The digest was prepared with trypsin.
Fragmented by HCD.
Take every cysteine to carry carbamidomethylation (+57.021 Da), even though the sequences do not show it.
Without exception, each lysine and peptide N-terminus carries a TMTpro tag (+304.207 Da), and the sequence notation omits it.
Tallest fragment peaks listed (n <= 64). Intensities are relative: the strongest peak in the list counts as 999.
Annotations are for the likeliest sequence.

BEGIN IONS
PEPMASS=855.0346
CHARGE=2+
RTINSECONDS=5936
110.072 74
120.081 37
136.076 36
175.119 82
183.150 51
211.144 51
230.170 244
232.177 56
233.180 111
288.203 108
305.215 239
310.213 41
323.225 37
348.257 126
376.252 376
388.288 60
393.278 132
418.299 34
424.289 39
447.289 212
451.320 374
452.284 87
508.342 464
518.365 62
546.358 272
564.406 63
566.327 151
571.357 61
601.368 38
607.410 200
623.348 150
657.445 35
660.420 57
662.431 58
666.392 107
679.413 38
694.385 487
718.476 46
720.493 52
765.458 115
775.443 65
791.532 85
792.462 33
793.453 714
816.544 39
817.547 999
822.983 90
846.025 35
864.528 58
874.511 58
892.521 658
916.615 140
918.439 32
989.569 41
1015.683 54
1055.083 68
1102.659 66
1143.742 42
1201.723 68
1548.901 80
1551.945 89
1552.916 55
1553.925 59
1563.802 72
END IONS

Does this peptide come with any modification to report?
Yes, specifically oxidation to kynurenine on W2.

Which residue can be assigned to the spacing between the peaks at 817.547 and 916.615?
Taking the difference yields 99.068, in agreement with valine (V), residue mass 99.068.

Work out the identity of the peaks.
{"183.150": "int. PL-CO", "211.144": "int. PL", "305.215": "tag ion", "310.213": "int. VPL", "348.257": "a1+", "376.252": "b1+", "451.320": "y1+", "508.342": "y2+", "566.327": "b2+", "607.410": "y3+", "623.348": "b3+", "666.392": "a4+", "694.385": "b4+", "720.493": "y4+", "765.458": "a5+", "775.443": "b5-H2O+", "793.453": "b5+", "817.547": "y5+", "846.025": "p-H2O++", "864.528": "a6+", "874.511": "b6-H2O+", "892.521": "b6+", "916.615": "y6+", "989.569": "b7+", "1015.683": "y7+", "1102.659": "b8+", "1143.742": "y9+", "1201.723": "b9+"}

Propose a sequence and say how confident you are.
AW(kyn)GAVVPLVGK
Confidence: strong, 90%
Competing matches: n/a

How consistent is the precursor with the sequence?
Error +0.8 ppm vs. calculated m/z 855.0339.

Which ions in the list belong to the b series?
b1, b2, b3, b4, b5, b6, b7, b8 and b9.

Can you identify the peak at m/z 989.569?
That peak, m/z 989.569, is b7+: the first 7 residues (AWGAVVP), charge 1+.